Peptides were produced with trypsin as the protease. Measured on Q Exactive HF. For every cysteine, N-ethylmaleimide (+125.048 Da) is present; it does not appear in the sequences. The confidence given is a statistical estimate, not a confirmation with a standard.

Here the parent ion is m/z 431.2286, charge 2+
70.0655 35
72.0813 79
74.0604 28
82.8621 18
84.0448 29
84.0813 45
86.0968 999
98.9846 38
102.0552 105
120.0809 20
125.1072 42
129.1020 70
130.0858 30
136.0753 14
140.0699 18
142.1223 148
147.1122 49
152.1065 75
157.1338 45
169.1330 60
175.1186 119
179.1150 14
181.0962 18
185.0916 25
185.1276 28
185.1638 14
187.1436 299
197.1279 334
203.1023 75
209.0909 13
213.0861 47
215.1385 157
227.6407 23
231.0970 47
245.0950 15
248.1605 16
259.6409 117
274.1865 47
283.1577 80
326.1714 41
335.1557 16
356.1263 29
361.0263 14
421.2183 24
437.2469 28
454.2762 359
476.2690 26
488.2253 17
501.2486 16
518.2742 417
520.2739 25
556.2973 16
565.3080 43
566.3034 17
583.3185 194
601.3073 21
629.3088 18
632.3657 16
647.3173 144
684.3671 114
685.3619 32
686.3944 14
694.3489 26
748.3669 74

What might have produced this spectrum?
LTEPM[Oxidation]VR
Confidence in the match: very strong
Next best: none

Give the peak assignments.
70.0655 [Imm-P] | 72.0813 [Imm-V] | 74.0604 [Imm-T] | 84.0448 [Imm-E-H2O] | 86.0968 [Imm-L/I] | 102.0552 [Imm-E] | 175.1186 [y1] | 187.1436 [a2] | 197.1279 [b2-H2O] | 203.1023 [internal TE-CO] | 213.0861 [internal TE-H2O] | 215.1385 [b2] | 227.6407 [y4-CH4SO++] | 231.0970 [internal TE] | 245.0950 [internal PM[Oxidation]] | 259.6409 [y4++] | 274.1865 [y2] | 326.1714 [b3-H2O] | 421.2183 [y3] | 454.2762 [y4-CH4SO] | 501.2486 [y4-NH3] | 518.2742 [y4] | 583.3185 [y5-CH4SO] | 629.3088 [y5-H2O] | 647.3173 [y5] | 684.3671 [y6-CH4SO] | 748.3669 [y6]

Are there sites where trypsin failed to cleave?
No.

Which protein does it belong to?
NADH-ubiquinone oxidoreductase 75 kDa subunit, mitochondrial (Ndufs1, Q66HF1), residues 302 to 308.

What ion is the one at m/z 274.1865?
m/z 274.1865: y2, the last 2 residues (VR), charge 1+.